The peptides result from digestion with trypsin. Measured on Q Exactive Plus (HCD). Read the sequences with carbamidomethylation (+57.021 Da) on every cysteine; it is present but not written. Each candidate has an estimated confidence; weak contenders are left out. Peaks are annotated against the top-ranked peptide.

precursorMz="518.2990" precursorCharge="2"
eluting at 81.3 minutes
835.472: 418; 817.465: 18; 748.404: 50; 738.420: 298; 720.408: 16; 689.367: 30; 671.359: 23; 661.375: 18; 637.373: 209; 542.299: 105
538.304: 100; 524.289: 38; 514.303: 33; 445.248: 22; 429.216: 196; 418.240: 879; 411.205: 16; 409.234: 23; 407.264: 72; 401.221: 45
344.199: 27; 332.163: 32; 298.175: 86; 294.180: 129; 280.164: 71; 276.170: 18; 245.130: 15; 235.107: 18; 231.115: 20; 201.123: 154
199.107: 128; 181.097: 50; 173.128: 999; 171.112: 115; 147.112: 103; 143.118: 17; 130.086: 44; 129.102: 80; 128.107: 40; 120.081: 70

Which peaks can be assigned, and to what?
147.112 -> y1 +K, 294.180 -> y2 +F, 407.264 -> y3 +I, 538.304 -> y4 +M, 637.373 -> y5 +V, 738.420 -> y6 +T, 835.472 -> y7 +P, 418.240 -> y7^2, 201.123 -> b2 +SI, 298.175 -> b3 +P, 129.102 -> y1-H2O, 130.086 -> y1-NH3, 276.170 -> y2-H2O, 720.408 -> y6-H2O, 817.465 -> y7-H2O, 409.234 -> y7-H2O^2, 280.164 -> b3-H2O, 173.128 -> a2, 171.112 -> PT-CO internal, 181.097 -> PT-H2O internal, 199.107 -> PT internal, 231.115 -> VM internal, 245.130 -> MI internal, 332.163 -> TVM internal, 344.199 -> VMI internal, 429.216 -> PTVM internal, 445.248 -> TVMI internal, 542.299 -> PTVMI internal, 689.367 -> PTVMIF internal, 120.081 -> imm F

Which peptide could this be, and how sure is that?
SIPTVMIFK (confidence 0.99)

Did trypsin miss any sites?
Missed sites: 0.